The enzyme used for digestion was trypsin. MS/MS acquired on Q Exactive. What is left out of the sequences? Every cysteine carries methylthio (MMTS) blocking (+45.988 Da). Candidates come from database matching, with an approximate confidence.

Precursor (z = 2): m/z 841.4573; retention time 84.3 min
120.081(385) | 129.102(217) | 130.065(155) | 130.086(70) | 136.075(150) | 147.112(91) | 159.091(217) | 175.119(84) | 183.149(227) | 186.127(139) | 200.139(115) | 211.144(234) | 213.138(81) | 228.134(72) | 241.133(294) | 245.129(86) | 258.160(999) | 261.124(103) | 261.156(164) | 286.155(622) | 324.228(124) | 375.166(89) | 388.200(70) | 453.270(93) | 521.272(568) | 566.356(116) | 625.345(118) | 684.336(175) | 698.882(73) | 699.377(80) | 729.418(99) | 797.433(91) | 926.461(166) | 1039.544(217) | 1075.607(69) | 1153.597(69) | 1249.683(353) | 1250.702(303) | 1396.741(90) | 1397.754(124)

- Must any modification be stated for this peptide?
  No, none to report.

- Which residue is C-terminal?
  Lysine, i.e. K.

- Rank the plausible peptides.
  1. WVFPILEIYPYNK: 99%

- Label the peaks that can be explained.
  258.160 [a2], 286.155 [b2], 521.272 [y4], 120.081 [imm(F)], 1249.683 [y10], 211.144 [int PI], 183.149 [int PI-CO], 129.102 [y1-H2O], 1039.544 [y8], 159.091 [imm(W)], 684.336 [y5], 926.461 [y7], 261.156 [y2], 136.075 [imm(Y)], 1397.754 [y11 M+1], 324.228 [int PIL], 625.345 [y10^2+], 566.356 [int PILEI], 261.124 [int YP], 729.418 [int PILEIY], 453.270 [int PILE], 147.112 [y1], 1396.741 [y11], 375.166 [int PYN], 245.129 [int FP], 698.882 [y11^2+], 130.086 [y1-NH3]

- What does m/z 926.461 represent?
  The identity of the m/z 926.461 peak is y7: the last 7 residues (EIYPYNK), charge 1+.

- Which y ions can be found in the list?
  y1, y2, y4, y5, y7, y8, y10 and y11.

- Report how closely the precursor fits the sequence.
  That is an error of +5.0 ppm, since the calculated m/z is 841.4531.

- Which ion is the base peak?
  The signal at m/z 258.160 is annotated a2: the first 2 residues (WV), charge 1+, minus CO.